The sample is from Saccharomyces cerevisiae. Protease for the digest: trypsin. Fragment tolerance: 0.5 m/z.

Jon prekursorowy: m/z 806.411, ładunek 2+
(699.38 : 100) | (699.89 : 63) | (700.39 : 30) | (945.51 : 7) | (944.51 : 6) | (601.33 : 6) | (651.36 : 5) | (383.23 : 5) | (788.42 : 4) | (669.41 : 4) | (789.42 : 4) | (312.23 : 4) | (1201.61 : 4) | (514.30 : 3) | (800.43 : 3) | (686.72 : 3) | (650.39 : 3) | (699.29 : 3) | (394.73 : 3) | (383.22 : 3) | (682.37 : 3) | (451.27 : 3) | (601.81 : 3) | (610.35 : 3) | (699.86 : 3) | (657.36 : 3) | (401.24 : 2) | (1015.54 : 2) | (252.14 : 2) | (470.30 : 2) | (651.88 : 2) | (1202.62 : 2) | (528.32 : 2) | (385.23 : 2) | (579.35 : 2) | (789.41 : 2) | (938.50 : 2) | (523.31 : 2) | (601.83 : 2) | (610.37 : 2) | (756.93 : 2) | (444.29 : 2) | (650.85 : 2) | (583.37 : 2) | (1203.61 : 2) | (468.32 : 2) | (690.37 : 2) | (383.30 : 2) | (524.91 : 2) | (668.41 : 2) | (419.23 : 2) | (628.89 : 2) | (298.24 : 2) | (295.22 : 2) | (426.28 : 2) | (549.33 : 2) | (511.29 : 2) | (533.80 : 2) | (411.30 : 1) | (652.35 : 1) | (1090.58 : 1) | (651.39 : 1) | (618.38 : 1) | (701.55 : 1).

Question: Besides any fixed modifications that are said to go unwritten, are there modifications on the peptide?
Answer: No modification to report.

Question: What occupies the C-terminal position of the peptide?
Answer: R, that is, arginine.

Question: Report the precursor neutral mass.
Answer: 1610.807 Da, where the mass equals 2 times (m/z − 1.00728).

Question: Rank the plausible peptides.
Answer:
#1 TLPVGEAGVHEAFER [firm]

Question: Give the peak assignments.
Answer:
312.23 → b3
383.23 → a4
451.27 → y3
579.35 → b6-H2O
601.33 → y11++
650.39 → b7-H2O
651.36 → y5
668.41 → b7
699.38 → y13++
788.42 → y6
789.41 → y6 isotope
944.51 → y8
1015.54 → y9
1090.58 → b11
1201.61 → y11
1202.62 → y11 isotope

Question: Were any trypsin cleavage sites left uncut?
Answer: Zero missed sites.

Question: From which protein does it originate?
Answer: NADP-dependent alcohol dehydrogenase 6 (ADH6, Q04894), residues 325 to 339.

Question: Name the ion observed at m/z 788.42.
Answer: That peak, m/z 788.42, is y6: the last 6 residues (HEAFER), charge 1+.